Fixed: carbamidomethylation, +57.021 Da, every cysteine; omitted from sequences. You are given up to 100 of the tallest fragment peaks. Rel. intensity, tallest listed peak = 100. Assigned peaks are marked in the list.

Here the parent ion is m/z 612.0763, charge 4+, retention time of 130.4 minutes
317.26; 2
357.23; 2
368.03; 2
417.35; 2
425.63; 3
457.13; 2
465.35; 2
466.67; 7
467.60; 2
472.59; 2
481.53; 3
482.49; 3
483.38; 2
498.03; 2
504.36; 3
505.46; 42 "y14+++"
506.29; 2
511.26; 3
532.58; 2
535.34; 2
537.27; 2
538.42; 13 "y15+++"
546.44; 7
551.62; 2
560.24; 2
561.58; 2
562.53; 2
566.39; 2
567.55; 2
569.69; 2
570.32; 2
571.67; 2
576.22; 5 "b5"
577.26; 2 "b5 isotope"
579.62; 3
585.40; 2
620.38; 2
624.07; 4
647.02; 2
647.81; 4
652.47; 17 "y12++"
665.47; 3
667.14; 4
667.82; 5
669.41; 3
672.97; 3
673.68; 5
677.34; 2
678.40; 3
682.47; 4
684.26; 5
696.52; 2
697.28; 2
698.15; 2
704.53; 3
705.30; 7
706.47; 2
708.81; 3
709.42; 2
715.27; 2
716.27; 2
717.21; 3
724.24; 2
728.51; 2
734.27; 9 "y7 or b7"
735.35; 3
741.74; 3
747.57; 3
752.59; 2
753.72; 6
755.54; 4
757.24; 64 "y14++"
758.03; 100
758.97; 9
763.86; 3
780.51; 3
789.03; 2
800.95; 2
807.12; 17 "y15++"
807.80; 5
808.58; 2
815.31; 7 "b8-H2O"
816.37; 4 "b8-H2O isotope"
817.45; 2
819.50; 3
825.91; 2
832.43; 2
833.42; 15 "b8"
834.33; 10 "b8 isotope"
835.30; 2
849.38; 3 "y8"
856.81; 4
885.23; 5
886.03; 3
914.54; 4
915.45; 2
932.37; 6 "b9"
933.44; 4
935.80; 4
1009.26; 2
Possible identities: {"GEELFTGVVPILVELDGDVNGHK[+8.0142]": 0.99}
Monoisotopic mass: 2444.2679 Da
Precursor mass error: +3.4 ppm
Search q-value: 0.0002
Protein: Green fluorescent protein (GFP, P42212)
Taxon: Aequorea victoria
Residues whose order the peaks leave open: G1-F5, T6-V8, P10-I11, L12-L15, D16-K23

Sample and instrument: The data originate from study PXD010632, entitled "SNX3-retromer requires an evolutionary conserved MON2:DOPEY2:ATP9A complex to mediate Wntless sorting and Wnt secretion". The sample originates from Homo sapiens. Experimental condition: strain: RPE-1; material: cell lysate; extract: GFP nanotrap immunoprecipitation; silac channels: GFP (light), GFP-SNX3 (medium), GFP-SNX12 (heavy). Proteolysis: trypsin. Spectra from LTQ Orbitrap Velos, fragmentation method CID. MS2 resolution: low (0.5 m/z tolerance).